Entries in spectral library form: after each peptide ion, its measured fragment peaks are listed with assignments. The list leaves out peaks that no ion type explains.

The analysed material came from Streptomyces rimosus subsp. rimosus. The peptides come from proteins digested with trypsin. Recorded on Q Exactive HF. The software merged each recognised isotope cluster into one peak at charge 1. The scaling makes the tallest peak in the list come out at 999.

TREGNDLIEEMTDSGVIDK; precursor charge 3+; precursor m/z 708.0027
[
    MZ 262.140 INT 184 y2
    MZ 375.227 INT 195 y3
    MZ 503.215 INT 240 internal IEEM
    MZ 531.317 INT 94 y5
    MZ 618.348 INT 254 y6
    MZ 673.291 INT 999 b6
    MZ 733.373 INT 232 y7
    MZ 758.380 INT 88 a7
    MZ 786.374 INT 997 b7
    MZ 834.421 INT 318 y8
    MZ 871.468 INT 178 a8
    MZ 899.462 INT 360 b8
    MZ 965.462 INT 137 y9
    MZ 1000.514 INT 86 a9
    MZ 1028.500 INT 253 b9
    MZ 1094.509 INT 157 y10
    MZ 1157.546 INT 283 b10
    MZ 1223.548 INT 191 y11
]
How sure: firm, 99%